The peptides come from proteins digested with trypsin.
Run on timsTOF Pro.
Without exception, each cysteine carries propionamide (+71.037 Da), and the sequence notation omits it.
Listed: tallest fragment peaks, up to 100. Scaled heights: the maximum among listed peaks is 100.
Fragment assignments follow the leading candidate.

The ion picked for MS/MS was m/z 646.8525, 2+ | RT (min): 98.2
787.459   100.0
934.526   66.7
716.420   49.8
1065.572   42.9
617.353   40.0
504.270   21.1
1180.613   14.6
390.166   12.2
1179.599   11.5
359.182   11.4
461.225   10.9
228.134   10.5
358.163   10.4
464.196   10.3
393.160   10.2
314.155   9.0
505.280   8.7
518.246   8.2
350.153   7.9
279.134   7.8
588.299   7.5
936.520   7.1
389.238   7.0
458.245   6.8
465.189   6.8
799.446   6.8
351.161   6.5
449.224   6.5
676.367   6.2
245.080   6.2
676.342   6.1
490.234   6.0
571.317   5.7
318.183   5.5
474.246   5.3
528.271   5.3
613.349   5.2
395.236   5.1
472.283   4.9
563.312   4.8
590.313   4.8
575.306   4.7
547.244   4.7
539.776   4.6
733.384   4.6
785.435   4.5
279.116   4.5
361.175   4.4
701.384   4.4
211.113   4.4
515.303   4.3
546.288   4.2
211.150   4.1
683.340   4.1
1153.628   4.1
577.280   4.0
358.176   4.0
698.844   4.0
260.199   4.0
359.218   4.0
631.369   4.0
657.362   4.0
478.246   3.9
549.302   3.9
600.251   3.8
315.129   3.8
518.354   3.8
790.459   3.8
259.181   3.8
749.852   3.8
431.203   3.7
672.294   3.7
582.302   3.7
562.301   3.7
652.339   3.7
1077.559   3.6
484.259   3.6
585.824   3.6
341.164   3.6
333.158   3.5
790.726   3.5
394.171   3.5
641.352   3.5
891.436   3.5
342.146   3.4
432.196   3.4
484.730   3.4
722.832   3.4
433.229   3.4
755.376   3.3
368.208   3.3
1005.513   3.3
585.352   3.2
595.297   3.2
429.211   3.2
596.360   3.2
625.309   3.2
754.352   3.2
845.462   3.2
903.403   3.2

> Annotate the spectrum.
y2 +LK: 260.199
y3 +E: 389.238
y4 +D: 504.270
y5 +L: 617.353
y6 +V: 716.420
y7 +A: 787.459
y8 +F: 934.526
y9 +M: 1065.572
y10 +N: 1179.599
y10²⁺: 590.313
b2 +IN: 228.134
b3 +M: 359.182
b5 +FA: 577.280
b6 +V: 676.342
b3-H2O: 341.164
b3-NH3: 342.146
internal DE: 245.080
internal MF: 279.116
internal FAV: 318.183
internal MFA: 350.153
internal LDE: 358.163
internal NMF: 393.160
internal MFAV: 449.224
internal NMFA: 464.196
y10 iso1: 1180.613

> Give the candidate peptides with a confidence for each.
INMFAVLDELK
Certainty: 99%
Runners-up: none

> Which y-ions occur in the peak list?
y2, y3, y4, y5, y6, y7, y8, y9 and y10.

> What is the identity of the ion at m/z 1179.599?
Ion: y10. m/z: 1179.599. Corresponds to the last 10 residues (NMFAVLDELK), charge 1+.